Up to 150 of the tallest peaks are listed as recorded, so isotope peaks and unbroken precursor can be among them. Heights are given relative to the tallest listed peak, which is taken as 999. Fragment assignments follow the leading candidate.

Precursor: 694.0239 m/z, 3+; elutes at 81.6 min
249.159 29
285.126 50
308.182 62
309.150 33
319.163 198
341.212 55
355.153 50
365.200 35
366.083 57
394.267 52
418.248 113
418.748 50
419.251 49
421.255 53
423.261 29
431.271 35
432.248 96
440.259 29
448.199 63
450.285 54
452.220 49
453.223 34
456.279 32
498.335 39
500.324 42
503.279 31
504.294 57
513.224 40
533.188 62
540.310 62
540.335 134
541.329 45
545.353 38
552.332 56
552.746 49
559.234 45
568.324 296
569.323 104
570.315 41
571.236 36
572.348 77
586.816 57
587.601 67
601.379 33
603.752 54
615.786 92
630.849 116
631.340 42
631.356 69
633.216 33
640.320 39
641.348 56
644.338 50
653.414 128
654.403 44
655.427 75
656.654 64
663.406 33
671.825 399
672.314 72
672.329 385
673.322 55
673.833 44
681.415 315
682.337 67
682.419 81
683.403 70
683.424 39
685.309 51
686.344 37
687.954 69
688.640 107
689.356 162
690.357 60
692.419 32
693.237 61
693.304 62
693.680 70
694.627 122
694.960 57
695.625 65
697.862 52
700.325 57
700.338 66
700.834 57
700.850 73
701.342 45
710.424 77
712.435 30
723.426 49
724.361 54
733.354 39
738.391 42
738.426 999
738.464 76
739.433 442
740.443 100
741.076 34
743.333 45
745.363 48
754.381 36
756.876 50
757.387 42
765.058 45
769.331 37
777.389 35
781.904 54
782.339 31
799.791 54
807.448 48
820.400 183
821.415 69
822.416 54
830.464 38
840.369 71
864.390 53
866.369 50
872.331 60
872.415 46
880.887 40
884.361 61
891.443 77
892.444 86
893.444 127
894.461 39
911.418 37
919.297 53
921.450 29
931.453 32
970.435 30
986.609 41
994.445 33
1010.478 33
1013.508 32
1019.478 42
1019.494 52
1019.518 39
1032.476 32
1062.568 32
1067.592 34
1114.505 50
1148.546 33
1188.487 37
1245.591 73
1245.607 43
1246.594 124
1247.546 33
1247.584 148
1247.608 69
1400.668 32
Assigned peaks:
mz,ion
319.163,y3
432.248,y4
503.279,y5
689.356,y6
820.400,y7
891.443,y8
1019.494,y9
1148.546,y10
1245.591,y11
671.825,y12++
700.338,y13++
756.876,y14++
421.255,b4
568.324,b5
681.415,b6
341.212,b6++
738.426,b7
418.248,b8++
630.849,b12++
821.415,y15-H2O++
663.406,b6-H2O
586.816,b11-NH3++
653.414,a6
418.748,b8++ isotope
419.251,b8++ 2nd isotope
569.323,b5 isotope
631.356,b12++ isotope
672.329,y12++ isotope
682.419,b6 isotope
683.424,b6 2nd isotope
690.357,y6 isotope
700.834,y13++ isotope
739.433,b7 isotope
740.443,b7 2nd isotope
892.444,y8 isotope
Match: HGIIFIGPPEQAMWALGDK - secure, 99%
Molecular formula: C97H146N24O25S | Monoisotopic mass: 2079.0612 Da | Neutral mass: 2079.050 Da

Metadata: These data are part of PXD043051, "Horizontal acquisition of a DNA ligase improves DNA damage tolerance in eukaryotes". organism=Adineta vaga. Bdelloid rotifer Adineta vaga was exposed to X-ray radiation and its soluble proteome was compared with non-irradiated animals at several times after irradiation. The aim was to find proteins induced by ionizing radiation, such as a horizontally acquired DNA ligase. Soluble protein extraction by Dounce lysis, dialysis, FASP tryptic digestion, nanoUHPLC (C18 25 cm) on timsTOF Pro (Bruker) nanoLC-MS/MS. Recorded for this sample: material: whole animal soluble protein extract. Protein cleavage by trypsin. Acquisition instrument: timsTOF Pro.